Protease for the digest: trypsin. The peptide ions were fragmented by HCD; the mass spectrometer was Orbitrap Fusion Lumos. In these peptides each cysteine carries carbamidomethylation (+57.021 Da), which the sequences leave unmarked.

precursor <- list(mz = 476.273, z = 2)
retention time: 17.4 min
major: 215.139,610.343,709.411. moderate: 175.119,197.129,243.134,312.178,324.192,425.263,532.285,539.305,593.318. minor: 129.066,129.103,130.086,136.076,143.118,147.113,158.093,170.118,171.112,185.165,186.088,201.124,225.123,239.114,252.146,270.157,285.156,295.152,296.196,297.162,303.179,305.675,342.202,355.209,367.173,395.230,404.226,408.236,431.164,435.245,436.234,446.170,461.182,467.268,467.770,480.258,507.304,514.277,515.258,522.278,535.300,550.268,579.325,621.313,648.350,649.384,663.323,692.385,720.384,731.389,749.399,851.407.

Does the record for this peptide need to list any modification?
No, none to report.

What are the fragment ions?
m/z 143.118: int VA-28
m/z 158.093: y1-17
m/z 171.112: int VA
m/z 175.119: y1
m/z 186.088: int AN
m/z 215.139: a2
m/z 225.123: b2-18
m/z 243.134: b2
m/z 270.157: y4^2
m/z 285.156: int VAN
m/z 295.152: y2-17
m/z 297.162: y5-17^2
m/z 305.675: y5^2
m/z 312.178: y2
m/z 324.192: b3-18
m/z 342.202: b3
m/z 355.209: y6^2
m/z 395.230: b4-18
m/z 408.236: y3-17
m/z 425.263: y3
m/z 467.268: p-18^2
m/z 467.770: p-18^2 iso1
m/z 522.278: y4-17
m/z 539.305: y4
m/z 593.318: y5-17
m/z 610.343: y5
m/z 692.385: y6-17
m/z 709.411: y6

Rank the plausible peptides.
* EIVANIHR (confidence 0.99)
Likely also present: THQIVSTMQTGAR (3+), giving b2 239.114, y3 303.179, b3 367.173, y4 404.226, b4 480.258, y5 532.285, b5 579.325, y6 663.323, y8 851.407